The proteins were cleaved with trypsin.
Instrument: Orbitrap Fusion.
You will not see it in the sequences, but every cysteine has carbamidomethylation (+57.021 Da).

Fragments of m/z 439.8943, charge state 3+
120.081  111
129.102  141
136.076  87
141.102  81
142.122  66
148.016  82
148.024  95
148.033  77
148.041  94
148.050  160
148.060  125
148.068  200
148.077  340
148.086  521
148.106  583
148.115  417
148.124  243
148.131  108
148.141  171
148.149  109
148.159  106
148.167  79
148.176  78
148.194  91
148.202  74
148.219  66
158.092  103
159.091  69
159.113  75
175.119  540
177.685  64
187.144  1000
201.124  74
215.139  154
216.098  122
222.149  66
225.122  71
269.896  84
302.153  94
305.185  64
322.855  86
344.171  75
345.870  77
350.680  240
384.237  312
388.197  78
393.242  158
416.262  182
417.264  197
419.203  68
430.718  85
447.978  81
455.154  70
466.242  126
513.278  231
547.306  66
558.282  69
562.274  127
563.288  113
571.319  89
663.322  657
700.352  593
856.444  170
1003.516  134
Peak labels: y(1) +R at 175.119 | y(3) +YQ at 466.242 | y(4)^2 +H at 302.153 | y(5) +P at 700.352 | y(5)^2 at 350.680 | y(7) +GV at 856.444 | y(8) +F at 1003.516 | y(1)-NH3 at 158.092 | a(2) at 159.113 | immonium F at 120.081 | immonium Y at 136.076
Match: VSQFGVPHYQR (99%)
Formula: C60H88N18O16
Mass error: -1.1 ppm
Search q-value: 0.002